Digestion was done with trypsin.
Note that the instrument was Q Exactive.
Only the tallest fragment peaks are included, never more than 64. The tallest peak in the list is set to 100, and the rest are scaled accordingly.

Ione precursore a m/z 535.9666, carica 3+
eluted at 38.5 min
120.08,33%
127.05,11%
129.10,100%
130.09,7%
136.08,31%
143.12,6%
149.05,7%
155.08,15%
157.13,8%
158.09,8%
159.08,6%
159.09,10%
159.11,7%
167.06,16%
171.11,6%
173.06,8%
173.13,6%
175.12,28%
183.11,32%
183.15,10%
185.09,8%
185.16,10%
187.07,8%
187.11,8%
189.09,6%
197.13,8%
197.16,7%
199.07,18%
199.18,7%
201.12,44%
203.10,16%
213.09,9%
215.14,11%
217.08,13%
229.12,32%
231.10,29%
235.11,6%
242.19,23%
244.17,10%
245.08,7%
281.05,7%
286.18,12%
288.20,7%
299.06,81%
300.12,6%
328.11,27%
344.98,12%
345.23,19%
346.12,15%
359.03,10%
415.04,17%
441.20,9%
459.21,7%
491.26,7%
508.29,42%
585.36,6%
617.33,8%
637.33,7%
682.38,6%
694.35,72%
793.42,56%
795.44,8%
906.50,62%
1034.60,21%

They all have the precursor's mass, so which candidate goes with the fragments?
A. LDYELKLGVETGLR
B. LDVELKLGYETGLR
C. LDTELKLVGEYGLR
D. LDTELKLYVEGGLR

Answer: C
How many b and y ions does each candidate match? 4 for A, 4 for B, 11 for C and 8 for D.

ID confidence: confident, 99%
Peak labels:
* 175.12 = y_1 +R
* 288.20 = y_2 +L
* 345.23 = y_3 +G
* 508.29 = y_4 +Y
* 637.33 = y_5 +E
* 694.35 = y_6 +G
* 793.42 = y_7 +V
* 906.50 = y_8 +L
* 1034.60 = y_9 +K
* 229.12 = b_2 +LD
* 459.21 = b_4 +TE
* 158.09 = y_1-NH3
* 491.26 = y_4-NH3
* 441.20 = b_4-H2O
* 682.38 = b_6-H2O
* 201.12 = a_2
* 328.11 = DTE-H2O internal
* 346.12 = DTE internal
* 136.08 = imm Y